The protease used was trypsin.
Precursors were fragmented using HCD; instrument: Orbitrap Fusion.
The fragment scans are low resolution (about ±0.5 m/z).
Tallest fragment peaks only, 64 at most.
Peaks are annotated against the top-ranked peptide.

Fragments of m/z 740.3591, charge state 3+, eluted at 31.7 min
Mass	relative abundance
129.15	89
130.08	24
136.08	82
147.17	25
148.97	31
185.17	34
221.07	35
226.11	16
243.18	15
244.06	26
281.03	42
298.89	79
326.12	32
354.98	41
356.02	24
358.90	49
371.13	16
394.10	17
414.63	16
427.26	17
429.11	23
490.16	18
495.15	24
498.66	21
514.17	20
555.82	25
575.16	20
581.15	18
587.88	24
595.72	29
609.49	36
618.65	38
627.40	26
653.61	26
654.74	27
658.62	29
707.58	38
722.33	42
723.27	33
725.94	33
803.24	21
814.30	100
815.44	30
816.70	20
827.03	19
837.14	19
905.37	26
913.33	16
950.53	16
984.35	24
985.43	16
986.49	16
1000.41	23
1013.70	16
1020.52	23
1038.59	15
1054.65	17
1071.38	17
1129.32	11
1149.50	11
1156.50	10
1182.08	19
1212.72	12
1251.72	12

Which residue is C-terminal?
Lysine [K].

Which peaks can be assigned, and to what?
129.15 is y1-H2O; 136.08 is immonium Y; 147.17 is y1; 221.07 is b2; 495.15 is y4; 575.16 is b10++; 595.72 is y16+++; 609.49 is b11-H2O++; 618.65 is b11++; 707.58 is y13++; 814.30 is y7; 815.44 is y7 13C; 905.37 is b8; 913.33 is y8; 950.53 is y17++; 984.35 is y9; 985.43 is y9 13C; 1020.52 is b9; 1071.38 is y10

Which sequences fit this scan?
YGVDKENVDKSAVGFDYQGK
Reliability: very high, 99%
Other candidates: none found

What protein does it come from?
Cortactin L homeolog (cttn.L, Q6GNQ0), residues 234 to 253 (not unique: other genes encoding it, 3).

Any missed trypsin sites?
Missed cleavage count: 2; located after K5 and K10.

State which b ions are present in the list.
b2, b8, b9, b10 and b11.

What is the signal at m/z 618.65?
Ion: b11++. m/z: 618.65. Corresponds to the first 11 residues (YGVDKENVDKS), charge 2+.